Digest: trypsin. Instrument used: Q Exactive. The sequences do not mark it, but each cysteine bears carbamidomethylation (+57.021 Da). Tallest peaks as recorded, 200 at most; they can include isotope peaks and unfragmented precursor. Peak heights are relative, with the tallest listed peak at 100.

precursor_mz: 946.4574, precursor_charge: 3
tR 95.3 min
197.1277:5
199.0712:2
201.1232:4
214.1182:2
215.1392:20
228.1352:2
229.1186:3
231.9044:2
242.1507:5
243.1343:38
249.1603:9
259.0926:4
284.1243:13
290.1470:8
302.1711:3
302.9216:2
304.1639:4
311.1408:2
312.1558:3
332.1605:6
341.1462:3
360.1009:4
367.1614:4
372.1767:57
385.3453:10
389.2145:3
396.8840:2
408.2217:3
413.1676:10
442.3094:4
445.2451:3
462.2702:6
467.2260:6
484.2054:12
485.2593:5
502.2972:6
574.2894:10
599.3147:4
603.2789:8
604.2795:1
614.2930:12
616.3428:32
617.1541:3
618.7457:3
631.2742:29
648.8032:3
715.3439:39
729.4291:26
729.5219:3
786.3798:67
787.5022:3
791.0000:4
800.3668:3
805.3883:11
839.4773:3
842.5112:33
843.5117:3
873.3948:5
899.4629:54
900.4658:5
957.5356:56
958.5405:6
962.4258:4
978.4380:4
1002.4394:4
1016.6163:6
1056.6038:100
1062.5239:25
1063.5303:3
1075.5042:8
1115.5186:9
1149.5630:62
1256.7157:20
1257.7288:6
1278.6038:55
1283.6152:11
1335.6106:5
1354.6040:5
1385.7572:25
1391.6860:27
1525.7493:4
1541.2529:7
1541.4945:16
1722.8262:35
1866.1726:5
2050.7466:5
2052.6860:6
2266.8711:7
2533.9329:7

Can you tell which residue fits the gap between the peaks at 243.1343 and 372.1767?
With a residue mass of 129.0426, glutamate (E) matches the gap of 129.0424.

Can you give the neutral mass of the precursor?
The m/z less the proton mass (1.00728), all multiplied by 3, is 2836.350 Da.

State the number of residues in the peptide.
24 residues.

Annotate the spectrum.
304.1639 (y2); 467.2260 (y3); 614.2930 (y4); 715.3439 (y5); 786.3798 (y6); 899.4629 (y7); 1062.5239 (y8); 1149.5630 (y9); 1278.6038 (y10); 1391.6860 (y11); 1722.8262 (y14); 243.1343 (b2); 372.1767 (b3); 485.2593 (b4); 1115.5186 (b10); 1283.6152 (b12); 215.1392 (a2); 259.0926 (int(EE)); 284.1243 (int(PGE)); 311.1408 (int(FY)); 332.1605 (int(PAY)); 413.1676 (int(PGEE)); 445.2451 (int(PAYL)); 484.2054 (int(PGEEA)); 574.2894 (int(PAYLE)); 631.2742 (int(PGEEAF)); 900.4658 (y7+i); 1063.5303 (y8+i)

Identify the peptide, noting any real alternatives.
#1 LEEIPGEEAFPAYLESYIATFYER (confidence 0.99)